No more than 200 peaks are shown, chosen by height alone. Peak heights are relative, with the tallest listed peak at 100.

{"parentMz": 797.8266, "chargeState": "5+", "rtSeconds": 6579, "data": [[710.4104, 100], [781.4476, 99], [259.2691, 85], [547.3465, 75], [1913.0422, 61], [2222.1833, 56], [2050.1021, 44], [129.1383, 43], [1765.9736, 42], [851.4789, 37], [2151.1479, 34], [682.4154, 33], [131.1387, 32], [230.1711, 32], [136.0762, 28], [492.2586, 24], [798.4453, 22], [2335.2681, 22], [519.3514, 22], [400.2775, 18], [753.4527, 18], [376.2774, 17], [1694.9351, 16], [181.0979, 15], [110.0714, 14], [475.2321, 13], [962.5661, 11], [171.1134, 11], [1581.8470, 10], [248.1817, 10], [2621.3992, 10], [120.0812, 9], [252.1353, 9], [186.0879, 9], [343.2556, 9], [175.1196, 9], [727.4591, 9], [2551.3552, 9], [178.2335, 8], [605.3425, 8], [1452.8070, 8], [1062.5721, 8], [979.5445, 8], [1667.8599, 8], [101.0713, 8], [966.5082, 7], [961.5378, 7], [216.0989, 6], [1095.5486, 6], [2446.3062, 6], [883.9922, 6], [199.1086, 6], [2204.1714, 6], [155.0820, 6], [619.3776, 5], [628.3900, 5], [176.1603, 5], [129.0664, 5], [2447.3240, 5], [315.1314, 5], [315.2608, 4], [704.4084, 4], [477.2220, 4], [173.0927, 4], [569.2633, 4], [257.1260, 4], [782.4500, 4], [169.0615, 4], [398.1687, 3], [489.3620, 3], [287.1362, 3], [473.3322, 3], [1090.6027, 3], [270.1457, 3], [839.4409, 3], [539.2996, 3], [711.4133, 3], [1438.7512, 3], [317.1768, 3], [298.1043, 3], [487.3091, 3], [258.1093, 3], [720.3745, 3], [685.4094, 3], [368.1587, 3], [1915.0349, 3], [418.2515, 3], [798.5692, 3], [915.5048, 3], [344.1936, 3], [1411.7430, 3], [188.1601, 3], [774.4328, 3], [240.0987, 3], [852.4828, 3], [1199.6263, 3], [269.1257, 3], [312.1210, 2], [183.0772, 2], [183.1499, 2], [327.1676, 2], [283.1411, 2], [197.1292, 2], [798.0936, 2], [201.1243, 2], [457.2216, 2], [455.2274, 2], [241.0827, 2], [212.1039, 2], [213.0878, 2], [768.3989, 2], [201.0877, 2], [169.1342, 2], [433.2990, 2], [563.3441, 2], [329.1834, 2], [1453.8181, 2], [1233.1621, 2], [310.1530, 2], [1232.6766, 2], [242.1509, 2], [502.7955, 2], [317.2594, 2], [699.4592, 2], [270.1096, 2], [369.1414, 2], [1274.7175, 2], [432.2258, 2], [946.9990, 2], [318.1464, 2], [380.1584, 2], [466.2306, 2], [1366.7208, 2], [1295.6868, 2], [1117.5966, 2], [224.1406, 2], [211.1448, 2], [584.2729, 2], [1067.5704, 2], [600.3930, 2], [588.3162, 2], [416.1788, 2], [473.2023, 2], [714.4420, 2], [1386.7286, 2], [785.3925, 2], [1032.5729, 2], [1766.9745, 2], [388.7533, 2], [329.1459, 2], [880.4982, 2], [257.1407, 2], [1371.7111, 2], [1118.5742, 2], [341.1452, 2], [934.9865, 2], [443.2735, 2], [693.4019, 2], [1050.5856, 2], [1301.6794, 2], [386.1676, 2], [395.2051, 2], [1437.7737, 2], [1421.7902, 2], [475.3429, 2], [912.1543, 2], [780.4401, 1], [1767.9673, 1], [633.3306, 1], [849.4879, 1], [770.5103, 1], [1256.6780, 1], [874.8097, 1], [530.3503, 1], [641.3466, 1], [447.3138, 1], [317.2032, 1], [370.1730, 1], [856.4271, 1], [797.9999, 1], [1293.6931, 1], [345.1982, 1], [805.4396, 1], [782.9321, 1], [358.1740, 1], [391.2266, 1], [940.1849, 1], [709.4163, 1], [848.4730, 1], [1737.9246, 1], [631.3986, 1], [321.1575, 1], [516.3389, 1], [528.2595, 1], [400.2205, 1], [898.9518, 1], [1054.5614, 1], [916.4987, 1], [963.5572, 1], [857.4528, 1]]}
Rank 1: [+229.1629]-LGFYAPTAGQEASQIATHFALEK[+229.1629]EDFVLPGYR
Probability: 99%
Formula: C179[13C]8H280N42[15N]2O52
Precursor error: +3.5 ppm
Share of listed intensity explained: 74%
Backbone bonds with an ion: 25 of 31
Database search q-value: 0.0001
Taxon: Bacillus subtilis
Neutral mass: 3984.097 Da
Peak identities: 175.12 (y1 +R); 395.21 (y3 +GY); 492.26 (y4 +P); 605.34 (y5 +L); 704.41 (y6 +V); 851.48 (y7 +F); 966.51 (y8 +D); 1095.55 (y9 +E); 1452.81 (y10 +K[+229.1629]); 1581.85 (y11 +E); 1694.94 (y12 +L); 1765.97 (y13 +A); 1913.04 (y14 +F); 2050.10 (y15 +H); 2151.15 (y16 +T); 2222.18 (y17 +A); 2335.27 (y18 +I); 2621.40 (y21 +ASQ); 343.26 (b1 +[+229.1629]-L); 400.28 (b2 +G); 547.35 (b3 +F); 710.41 (b4 +Y); 781.45 (b5 +A); 979.54 (b7 +PT); 1050.59 (b8 +A); 321.16 (y2-NH3); 475.23 (y4-NH3); 588.32 (y5-NH3); 344.19 (y6-NH3^2+); 1067.57 (y16-NH3^2+); 2204.17 (y17-H2O); 2446.31 (y19-NH3); 1366.72 (y22-H2O^2+); 961.54 (b7-H2O); 1032.57 (b8-H2O); 315.26 (a1); 519.35 (a3); 682.42 (a4); 753.45 (a5); 129.07 (int. AG); 155.08 (int. PG); 171.11 (int. PT-CO); 173.09 (int. TA); 181.10 (int. PT-H2O); 183.08 (int. EA-H2O); 183.15 (int. LP-CO); 186.09 (int. GQ); 199.11 (int. PT); 201.09 (int. EA); 211.14 (int. LP); 216.10 (int. SQ); 240.10 (int. QE-H2O); 242.15 (int. QI); 252.14 (int. APT-H2O); 257.13 (int. AGQ); 258.11 (int. QE); 269.13 (int. ASQ-H2O); 270.15 (int. APT); 287.14 (int. ASQ); 310.15 (int. ATH); 315.13 (int. GQE); 318.15 (int. PGY); 327.17 (int. PTAG); 329.15 (int. QEA); 329.18 (int. SQI); 358.17 (int. TAGQ); 368.16 (int. GFY); 386.17 (int. AGQE); 400.22 (int. ASQI); 416.18 (int. QEAS); 455.23 (int. PTAGQ); 457.22 (int. ATHF); 487.31 (int. EK[+229.1629]); 584.27 (int. PTAGQE); 600.39 (int. LEK[+229.1629]); 101.07 (Imm-Q); 110.07 (Imm-H); 120.08 (Imm-F); 136.08 (Imm-Y); 230.17 (tag ion); 129.14 (reporter); 131.14 (reporter); 711.41 (b4 isotope); 782.45 (b5 isotope); 852.48 (y7 isotope); 1453.82 (y10 isotope); 1766.97 (y13 isotope); 1767.97 (y13 2nd isotope); 2447.32 (y19-NH3 isotope)

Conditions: Species: Bacillus subtilis PY79. Sample details: strain: PY79; material: mature spores; extract: high pH reversed-phase peptide fraction; fraction: 6. The peptides come from proteins digested with trypsin. For these measurements the instrument was Orbitrap Fusion.